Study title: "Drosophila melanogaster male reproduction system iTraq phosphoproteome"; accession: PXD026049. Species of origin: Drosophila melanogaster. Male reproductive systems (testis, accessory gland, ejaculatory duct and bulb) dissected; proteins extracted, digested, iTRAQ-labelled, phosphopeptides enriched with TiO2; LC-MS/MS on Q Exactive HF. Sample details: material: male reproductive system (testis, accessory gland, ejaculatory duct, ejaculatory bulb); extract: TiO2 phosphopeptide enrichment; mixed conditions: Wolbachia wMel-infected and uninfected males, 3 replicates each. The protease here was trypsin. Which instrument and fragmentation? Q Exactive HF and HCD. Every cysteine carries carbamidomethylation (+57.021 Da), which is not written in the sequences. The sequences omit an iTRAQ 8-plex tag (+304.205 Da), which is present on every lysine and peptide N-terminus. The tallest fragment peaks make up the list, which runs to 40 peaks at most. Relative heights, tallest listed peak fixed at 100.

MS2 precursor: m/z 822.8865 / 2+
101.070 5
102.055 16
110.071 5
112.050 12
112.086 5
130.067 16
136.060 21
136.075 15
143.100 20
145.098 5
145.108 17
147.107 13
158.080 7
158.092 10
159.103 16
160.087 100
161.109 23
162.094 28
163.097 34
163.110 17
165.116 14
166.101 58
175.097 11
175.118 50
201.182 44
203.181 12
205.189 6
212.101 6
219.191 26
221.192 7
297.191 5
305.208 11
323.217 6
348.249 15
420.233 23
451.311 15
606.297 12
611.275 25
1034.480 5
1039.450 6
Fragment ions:
- y(1) +R, 175.118
- y(5), 611.275
- y(9), 1039.450
- b(1) +D, 420.233
- b(3) +AD, 606.297
- b(7), 1034.480
- y(1)-NH3, 158.092
- imm E, 102.055
- imm R-NH3, 112.086
- imm Y, 136.075
- whole tag, 305.208
Possible peptides:
1) DADAELDSAYDR (prob. 0.90)
Calculated monoisotopic mass: 1643.7582 Da
Share of listed intensity explained: 24%
Backbone bonds with an ion: 4 of 11
Measured neutral mass: 1643.758 Da
Residues the ladder does not order: A2-D3, A4-D7, S8-D11